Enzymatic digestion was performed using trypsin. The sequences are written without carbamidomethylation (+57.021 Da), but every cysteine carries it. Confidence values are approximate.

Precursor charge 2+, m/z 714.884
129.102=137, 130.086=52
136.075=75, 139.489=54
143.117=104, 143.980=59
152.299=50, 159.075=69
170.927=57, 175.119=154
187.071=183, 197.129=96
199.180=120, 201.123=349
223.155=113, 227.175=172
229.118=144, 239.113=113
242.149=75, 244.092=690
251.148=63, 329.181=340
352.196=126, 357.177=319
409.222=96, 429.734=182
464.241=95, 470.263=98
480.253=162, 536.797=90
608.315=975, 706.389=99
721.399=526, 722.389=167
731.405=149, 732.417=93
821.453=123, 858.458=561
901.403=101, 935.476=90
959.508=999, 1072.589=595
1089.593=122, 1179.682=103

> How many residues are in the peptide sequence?
14 residues in total.

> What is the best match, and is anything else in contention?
{"DAGIITHIGAAFSR": "99%"}

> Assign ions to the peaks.
- 159.075: a(2)
- 175.119: y(1)
- 187.071: b(2)
- 199.180: internal II-CO
- 223.155: internal HI-CO
- 227.175: internal II
- 239.113: internal TH
- 242.149: internal AGI
- 244.092: b(3)
- 251.148: internal HI
- 329.181: a(4)
- 352.196: y(7)-H2O++
- 357.177: b(4)
- 409.222: y(3)
- 429.734: y(8)++
- 470.263: b(5)
- 480.253: y(4)
- 536.797: y(10)++
- 608.315: y(6)
- 721.399: y(7)
- 821.453: b(8)
- 858.458: y(8)
- 959.508: y(9)
- 1072.589: y(10)

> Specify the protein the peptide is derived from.
Sulfite reductase [NADPH] flavoprotein component (MET10, P39692), residues 941 to 954.